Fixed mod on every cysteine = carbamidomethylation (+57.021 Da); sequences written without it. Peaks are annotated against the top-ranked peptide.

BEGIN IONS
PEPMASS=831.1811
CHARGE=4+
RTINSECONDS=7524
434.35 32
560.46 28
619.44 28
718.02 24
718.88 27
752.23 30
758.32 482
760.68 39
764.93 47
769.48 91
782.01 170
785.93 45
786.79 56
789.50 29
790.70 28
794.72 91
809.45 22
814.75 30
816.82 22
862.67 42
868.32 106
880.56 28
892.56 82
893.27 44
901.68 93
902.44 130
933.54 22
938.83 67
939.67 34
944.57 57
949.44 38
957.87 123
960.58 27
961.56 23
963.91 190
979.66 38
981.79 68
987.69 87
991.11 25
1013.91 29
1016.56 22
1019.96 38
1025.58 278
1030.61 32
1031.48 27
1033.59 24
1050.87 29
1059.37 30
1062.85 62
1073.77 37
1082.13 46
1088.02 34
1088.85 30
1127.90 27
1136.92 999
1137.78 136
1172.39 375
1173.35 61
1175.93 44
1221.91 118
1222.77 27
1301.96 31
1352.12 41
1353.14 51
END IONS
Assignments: 892.56 y16++, 1030.61 y18++, 1136.92 y20++, 758.32 y20+++, 1172.39 y21++, 782.01 y21+++, 1221.91 y22++, 963.91 y26+++, 1025.58 y28+++, 434.35 b4, 619.44 b6, 868.32 y23+++ or y8, 957.87 y26-H2O+++ or y26-NH3+++
Match: FTNAGQTCVAPDYILVHESVK(+8)DDLITALSK(+8), probability 99%
PTMs: a heavy SILAC label on K21 and a heavy SILAC label on K30
Molecular formula: C134[13C]12H233N33[15N]4O48S
Calculated monoisotopic mass: 3320.6933 Da
Precursor mass error: +0.6 ppm
Source protein: Aldehyde dehydrogenase (NWMN_1858, A0A0H3KDU5)
Precursor neutral mass: 3320.695 Da

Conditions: The sample was taken from Staphylococcus aureus subsp. aureus str. Newman. Cleavage enzyme: trypsin. Frag. method: CID. Fragment masses are of low resolution, good to about 0.5 m/z.